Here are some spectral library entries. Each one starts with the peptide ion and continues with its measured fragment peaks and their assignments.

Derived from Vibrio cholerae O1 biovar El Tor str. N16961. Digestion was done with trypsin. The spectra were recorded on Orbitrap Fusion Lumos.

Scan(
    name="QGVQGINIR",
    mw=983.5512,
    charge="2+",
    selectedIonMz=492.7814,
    moz=np.array([101.071, 102.055, 110.072, 120.081, 129.103, 130.087, 136.076, 140.082, 141.066, 141.103, 143.118, 147.113, 158.093, 168.077, 169.061, 169.097, 175.119, 186.088, 187.108, 200.139, 201.124, 212.103, 218.150, 228.134, 237.135, 240.134, 267.146, 268.130, 271.178, 283.141, 285.156, 288.203, 299.171, 341.704, 368.195, 385.219, 395.205, 396.189, 402.247, 409.220, 413.217, 429.247, 451.231, 452.225, 453.207, 475.272, 475.766, 483.779, 500.285, 515.331, 522.304, 572.352, 597.336, 667.383, 679.353, 682.402, 683.385, 700.411, 731.378, 744.391, 783.397, 799.479, 856.505, 963.531]),
    rel=np.array([15, 3, 9, 46, 15, 4, 6, 3, 3, 7, 3, 7, 7, 17, 8, 5, 26, 18, 10, 3, 3, 6, 5, 8, 3, 23, 7, 18, 3, 6, 29, 8, 15, 12, 4, 6, 7, 9, 26, 8, 4, 33, 3, 3, 9, 7, 3, 100, 9, 12, 6, 92, 26, 4, 5, 5, 33, 62, 10, 5, 4, 23, 18, 5]),
    ion=["a1", "", "", "", "", "", "", "", "", "", "", "", "a2", "b2-H2O", "b2-NH3", "", "y1", "b2", "", "internal-VQ-CO", "", "", "", "internal-VQ", "", "", "b3-H2O", "b3-NH3", "y2-NH3", "", "b3", "y2", "internal-QGI", "", "", "y3-NH3", "b4-H2O", "b4-NH3", "y3", "", "b4", "", "", "b5-H2O", "b5-NH3", "", "", "prec-H2O(2+)", "", "y4", "", "y5", "", "", "b7-H2O", "", "y6-NH3", "y6", "", "", "", "y7", "y8", ""]
)
Reliability: 99%

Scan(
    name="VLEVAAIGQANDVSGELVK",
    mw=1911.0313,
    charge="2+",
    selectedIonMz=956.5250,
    moz=np.array([110.071, 129.103, 130.086, 136.076, 147.113, 171.113, 175.119, 178.337, 185.165, 199.180, 201.123, 213.160, 229.118, 242.151, 243.134, 245.131, 246.181, 276.065, 282.145, 284.125, 284.197, 300.156, 307.146, 342.203, 353.181, 355.234, 359.264, 371.192, 375.132, 387.185, 399.228, 413.241, 456.284, 467.285, 470.262, 484.276, 512.306, 538.325, 545.326, 583.350, 632.362, 635.315, 731.428, 736.368, 851.397, 939.478, 960.489, 972.463, 1031.539, 1084.607, 1095.508, 1142.574, 1159.607, 1160.577, 1199.594, 1216.621, 1325.604, 1326.573, 1329.722, 1330.692, 1400.724, 1401.739, 1471.774, 1472.774]),
    rel=np.array([14, 32, 9, 11, 25, 14, 18, 15, 41, 14, 12, 60, 14, 25, 24, 9, 12, 39, 14, 34, 12, 14, 10, 66, 15, 13, 12, 19, 28, 12, 11, 17, 12, 9, 11, 44, 21, 9, 16, 29, 36, 11, 22, 16, 15, 10, 23, 9, 24, 25, 10, 9, 10, 12, 13, 100, 9, 9, 29, 20, 16, 18, 13, 15]),
    ion=["", "y1-H2O", "y1-NH3", "", "y1", "internal-VA", "", "", "a2", "", "internal-EV-CO", "b2", "internal-EV", "internal-VAA", "internal-LE", "", "y2", "", "internal-EVA-H2O", "", "", "internal-EVA", "", "b3", "", "internal-VAAI", "y3", "internal-EVAA", "", "internal-SGEL", "", "internal-LEVA", "", "", "", "", "b5", "", "y5", "b6", "y6", "", "y7", "", "", "", "y9", "", "y10", "", "", "y11-NH3", "y11", "", "y12-NH3", "y12", "", "", "y13", "", "y14", "y14 iso1", "y15", "y15 iso1"]
)
Reliability: 99%

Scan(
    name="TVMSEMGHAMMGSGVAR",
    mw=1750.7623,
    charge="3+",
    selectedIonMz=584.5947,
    moz=np.array([101.071, 102.055, 104.053, 110.072, 120.081, 128.107, 129.103, 136.076, 147.113, 155.118, 173.129, 175.119, 185.165, 187.144, 191.085, 195.089, 199.181, 201.124, 209.105, 217.083, 219.081, 219.150, 246.157, 266.125, 288.203, 326.131, 330.112, 348.123, 397.165, 402.247, 489.280, 508.743, 514.209, 519.736, 528.204, 537.254, 542.203, 546.300, 547.294, 602.775, 613.240, 645.248, 658.290, 660.374, 667.296, 673.244, 677.341, 701.806, 710.811, 716.287, 744.281, 754.881, 767.325, 776.332, 808.382, 853.447, 875.318, 879.419, 936.484, 1006.358, 1016.477, 1073.500, 1076.368, 1204.543]),
    rel=np.array([6, 2, 6, 5, 8, 4, 5, 3, 2, 2, 100, 7, 2, 2, 2, 3, 2, 29, 2, 2, 2, 3, 2, 2, 6, 2, 5, 6, 2, 3, 2, 10, 2, 2, 2, 6, 2, 15, 7, 8, 3, 5, 4, 3, 4, 6, 14, 3, 21, 3, 8, 3, 6, 40, 25, 2, 4, 31, 2, 2, 7, 13, 2, 4]),
    ion=["", "imm. E", "imm. M", "imm. H", "", "", "", "", "", "", "a2", "y1", "", "", "internal-MS-CO", "internal-GH", "", "b2", "internal-HA", "internal-SE", "internal-MS", "", "y2", "internal-GHA", "", "internal-MGH", "internal-MSE-H2O", "internal-MSE", "internal-MGHA", "y4", "y5", "y10(2+)", "", "", "", "y11(2+)", "", "y6", "", "y12(2+)", "", "", "y13-H2O(2+)", "", "y13(2+)", "", "y7", "y14-H2O(2+)", "y14(2+)", "", "", "", "y15-H2O(2+)", "y15(2+)", "y8", "", "", "y9", "", "", "y10", "y11", "", "y12"]
)
Reliability: 99%

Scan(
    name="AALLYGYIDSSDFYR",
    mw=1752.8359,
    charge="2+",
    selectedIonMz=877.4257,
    moz=np.array([101.071, 110.072, 115.086, 120.081, 129.103, 130.086, 136.076, 143.081, 147.113, 159.112, 175.120, 187.144, 199.179, 201.123, 211.145, 215.139, 227.175, 228.170, 229.117, 235.108, 242.149, 243.133, 244.093, 244.166, 249.159, 256.166, 258.144, 260.196, 273.134, 298.212, 306.146, 334.178, 369.178, 369.249, 374.209, 387.188, 409.209, 459.267, 485.249, 493.260, 530.263, 600.289, 720.382, 746.456, 774.342, 833.471, 859.764, 889.368, 892.452, 904.503, 975.553, 1002.452, 1007.482, 1138.610, 1154.633, 1155.639, 1165.523, 1195.624, 1222.539, 1385.599, 1411.704, 1421.711, 1499.689, 1510.814]),
    rel=np.array([9, 30, 10, 21, 36, 13, 43, 14, 28, 9, 35, 46, 10, 14, 38, 25, 9, 11, 18, 18, 11, 10, 10, 20, 11, 100, 15, 11, 9, 10, 11, 9, 15, 13, 12, 26, 10, 11, 39, 19, 13, 10, 14, 12, 63, 11, 11, 43, 47, 14, 22, 37, 14, 10, 27, 58, 26, 12, 93, 76, 18, 14, 11, 15]),
    ion=["", "", "a2", "imm. F", "", "", "imm. Y", "b2", "", "", "y1", "", "internal-LL-CO", "internal-ID-CO", "", "", "internal-LL", "a3", "internal-ID", "", "", "", "", "", "", "b3", "", "", "", "internal-ALL", "", "internal-LYG", "", "b4", "", "", "", "", "y3", "", "", "", "", "", "y6", "", "", "y7", "", "", "", "y8", "", "", "", "", "y9", "", "y10", "y11", "", "", "", ""]
)
Reliability: 99%